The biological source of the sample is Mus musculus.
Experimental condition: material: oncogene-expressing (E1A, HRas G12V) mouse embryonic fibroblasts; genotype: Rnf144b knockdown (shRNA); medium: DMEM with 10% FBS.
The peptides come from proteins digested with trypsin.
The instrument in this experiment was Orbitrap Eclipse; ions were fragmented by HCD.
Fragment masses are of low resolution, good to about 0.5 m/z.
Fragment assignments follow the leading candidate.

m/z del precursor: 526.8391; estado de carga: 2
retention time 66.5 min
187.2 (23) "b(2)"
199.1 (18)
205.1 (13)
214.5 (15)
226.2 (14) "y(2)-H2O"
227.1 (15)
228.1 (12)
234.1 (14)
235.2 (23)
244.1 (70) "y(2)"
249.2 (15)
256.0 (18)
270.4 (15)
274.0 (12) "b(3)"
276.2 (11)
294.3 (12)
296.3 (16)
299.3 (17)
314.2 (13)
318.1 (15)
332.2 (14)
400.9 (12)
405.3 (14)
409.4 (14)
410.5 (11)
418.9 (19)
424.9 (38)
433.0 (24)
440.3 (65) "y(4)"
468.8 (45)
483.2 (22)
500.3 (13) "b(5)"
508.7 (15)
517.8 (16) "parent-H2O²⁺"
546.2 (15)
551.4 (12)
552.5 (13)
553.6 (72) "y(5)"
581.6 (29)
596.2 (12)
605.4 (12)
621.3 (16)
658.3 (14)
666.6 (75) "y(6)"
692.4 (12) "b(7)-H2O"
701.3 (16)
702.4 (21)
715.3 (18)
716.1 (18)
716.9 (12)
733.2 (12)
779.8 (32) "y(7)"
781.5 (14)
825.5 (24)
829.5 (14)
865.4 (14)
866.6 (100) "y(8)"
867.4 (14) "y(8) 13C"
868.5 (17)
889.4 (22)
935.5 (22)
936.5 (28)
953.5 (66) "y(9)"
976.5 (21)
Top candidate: VSSLLLPVPK
Conf.: 0.99
Runners-up: -
Formula: C50H89N11O13
Calculated mass: 1051.6641 Da
Precursor mass error: -0.5 ppm
Intensity explained: 40%
Bond coverage: 7 of 9
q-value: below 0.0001
Protein's organism: Mus musculus